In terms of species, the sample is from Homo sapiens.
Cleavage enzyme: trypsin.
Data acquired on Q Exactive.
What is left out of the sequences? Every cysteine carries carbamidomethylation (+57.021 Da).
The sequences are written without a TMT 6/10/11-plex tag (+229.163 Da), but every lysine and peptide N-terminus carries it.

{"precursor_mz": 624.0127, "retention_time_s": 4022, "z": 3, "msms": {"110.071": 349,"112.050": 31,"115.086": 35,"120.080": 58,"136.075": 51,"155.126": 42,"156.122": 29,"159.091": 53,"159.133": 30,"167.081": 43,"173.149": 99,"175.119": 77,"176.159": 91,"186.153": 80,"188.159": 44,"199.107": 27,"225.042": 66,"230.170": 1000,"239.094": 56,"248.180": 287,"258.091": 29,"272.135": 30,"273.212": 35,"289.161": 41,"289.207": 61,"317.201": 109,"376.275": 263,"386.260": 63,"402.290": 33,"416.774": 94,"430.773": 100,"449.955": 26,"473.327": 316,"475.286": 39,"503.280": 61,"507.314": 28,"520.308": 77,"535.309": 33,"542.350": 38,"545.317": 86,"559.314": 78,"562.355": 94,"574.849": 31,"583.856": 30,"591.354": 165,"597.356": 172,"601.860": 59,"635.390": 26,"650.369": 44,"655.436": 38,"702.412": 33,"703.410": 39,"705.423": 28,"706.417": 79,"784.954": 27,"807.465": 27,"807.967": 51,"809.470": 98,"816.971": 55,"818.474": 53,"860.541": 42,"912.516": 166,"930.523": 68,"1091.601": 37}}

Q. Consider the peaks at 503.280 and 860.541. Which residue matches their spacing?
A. The observed gap, 357.261, agrees with the residue mass of lysine (K) with a TMT 6/10/11-plex tag, 357.258.

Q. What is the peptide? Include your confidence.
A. SWKPCLS(ph)PK (prob. 0.99)

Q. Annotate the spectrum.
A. 230.170 = whole tag; 473.327 = y2; 376.275 = y1; 912.516 = y6-H3PO4; 591.354 = precursor-H3PO4+++; 317.201 = b1; 430.773 = b3++; 559.314 = b5++; 289.207 = a1; 503.280 = b2; 159.091 = immonium W; 650.369 = b7-H3PO4++; 860.541 = b3; 475.286 = a2; 542.350 = y3-H3PO4; 655.436 = y4-H3PO4; 635.390 = y7-H3PO4++

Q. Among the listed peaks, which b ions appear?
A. b1, b2, b3 and b5.